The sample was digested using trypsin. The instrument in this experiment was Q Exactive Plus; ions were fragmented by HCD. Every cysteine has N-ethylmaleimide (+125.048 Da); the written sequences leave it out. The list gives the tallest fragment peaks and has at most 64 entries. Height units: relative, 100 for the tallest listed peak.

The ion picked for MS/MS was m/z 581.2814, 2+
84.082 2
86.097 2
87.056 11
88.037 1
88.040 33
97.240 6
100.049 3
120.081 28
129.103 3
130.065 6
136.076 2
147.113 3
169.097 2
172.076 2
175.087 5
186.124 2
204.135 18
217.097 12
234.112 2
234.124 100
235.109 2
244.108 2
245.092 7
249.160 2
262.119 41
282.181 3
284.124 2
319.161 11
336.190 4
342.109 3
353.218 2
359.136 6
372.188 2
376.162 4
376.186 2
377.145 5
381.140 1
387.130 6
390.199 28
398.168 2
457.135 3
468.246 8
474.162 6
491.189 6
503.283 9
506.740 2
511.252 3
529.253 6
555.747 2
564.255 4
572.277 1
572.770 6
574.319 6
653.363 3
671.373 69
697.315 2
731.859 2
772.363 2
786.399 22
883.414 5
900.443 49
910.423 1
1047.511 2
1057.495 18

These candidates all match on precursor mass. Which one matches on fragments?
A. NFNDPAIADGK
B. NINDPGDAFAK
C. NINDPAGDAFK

A fits best. Compare the matched b and y ions: 15 for A, 2 for B and 2 for C.

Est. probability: 99%
Interpreted peaks: 84.082 -> immonium K-NH3, 86.097 -> immonium L/I, 87.056 -> a1, 88.040 -> immonium D, 120.081 -> immonium F, 129.103 -> y1-H2O, 147.113 -> y1, 169.097 -> internal-PA, 186.124 -> y2-H2O, 204.135 -> y2, 234.124 -> a2, 244.108 -> b2-H2O, 245.092 -> b2-NH3, 262.119 -> b2, 282.181 -> internal-PAI, 284.124 -> internal-DPA, 319.161 -> y3, 336.190 -> y7++, 353.218 -> internal-PAIA, 359.136 -> b3-NH3, 372.188 -> y4-H2O, 376.162 -> b3, 377.145 -> internal-FND, 390.199 -> y4, 398.168 -> internal-NDPA, 468.246 -> internal-PAIAD, 474.162 -> b4-NH3, 491.189 -> b4, 503.283 -> y5, 572.277 -> prec-H2O++, 572.770 -> prec-NH3++, 574.319 -> y6, 653.363 -> y7-H2O, 671.373 -> y7, 772.363 -> b7, 786.399 -> y8, 883.414 -> y9-NH3, 900.443 -> y9, 1047.511 -> y10